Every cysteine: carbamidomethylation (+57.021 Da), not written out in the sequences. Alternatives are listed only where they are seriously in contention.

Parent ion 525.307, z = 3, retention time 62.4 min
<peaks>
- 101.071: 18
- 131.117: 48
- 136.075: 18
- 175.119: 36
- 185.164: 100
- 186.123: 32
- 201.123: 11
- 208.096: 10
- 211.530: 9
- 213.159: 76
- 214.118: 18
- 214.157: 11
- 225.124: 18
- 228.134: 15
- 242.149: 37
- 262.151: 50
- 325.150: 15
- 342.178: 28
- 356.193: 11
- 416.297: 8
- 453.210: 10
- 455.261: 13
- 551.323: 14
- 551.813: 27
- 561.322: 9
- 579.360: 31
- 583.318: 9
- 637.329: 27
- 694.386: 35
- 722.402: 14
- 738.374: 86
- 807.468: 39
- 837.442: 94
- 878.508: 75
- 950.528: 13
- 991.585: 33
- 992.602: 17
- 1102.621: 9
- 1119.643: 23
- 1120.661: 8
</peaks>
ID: LQNVQIALDYLKR
Reliability: very strong
Next best: -
Modified residues: none
Elemental formula: C71H120N20O20
Calculated mass: 1572.8988 Da
Backbone bonds with an ion: 10 of 12
Precursor neutral mass: 1572.899 Da
Order not shown by the fragments: L1-Q2, L11-K12
Fragment assignments:
<peaks>
- 101.071: 18 <immonium Q>
- 131.117: 48 <none>
- 136.075: 18 <immonium Y>
- 175.119: 36 <y1>
- 185.164: 100 <none>
- 186.123: 32 <none>
- 201.123: 11 <none>
- 208.096: 10 <none>
- 211.530: 9 <none>
- 213.159: 76 <none>
- 214.118: 18 <none>
- 214.157: 11 <a2>
- 225.124: 18 <b2-NH3>
- 228.134: 15 <none>
- 242.149: 37 <b2>
- 262.151: 50 <none>
- 325.150: 15 <none>
- 342.178: 28 <internal QNV>
- 356.193: 11 <b3>
- 416.297: 8 <y3>
- 453.210: 10 <none>
- 455.261: 13 <b4>
- 551.323: 14 <y9-H2O²⁺>
- 551.813: 27 <y9-NH3²⁺>
- 561.322: 9 <none>
- 579.360: 31 <y4>
- 583.318: 9 <b5>
- 637.329: 27 <none>
- 694.386: 35 <y5>
- 722.402: 14 <y12-NH3²⁺>
- 738.374: 86 <none>
- 807.468: 39 <y6>
- 837.442: 94 <none>
- 878.508: 75 <y7>
- 950.528: 13 <none>
- 991.585: 33 <y8>
- 992.602: 17 <y8 isotope>
- 1102.621: 9 <y9-NH3>
- 1119.643: 23 <y9>
- 1120.661: 8 <y9 isotope>
</peaks>

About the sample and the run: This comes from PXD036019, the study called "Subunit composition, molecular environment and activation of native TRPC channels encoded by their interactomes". Organisms in this study: Mus musculus and Rattus norvegicus. Conditions of this sample: material: brain plasma membrane-enriched fraction; genotype: TRPC1 knockout; treatment: affinity purification with anti-TRPC1 antibodies (1A+1B); extract: solubilised in ComplexioLyte CL-91. Peptides were produced with trypsin as the protease.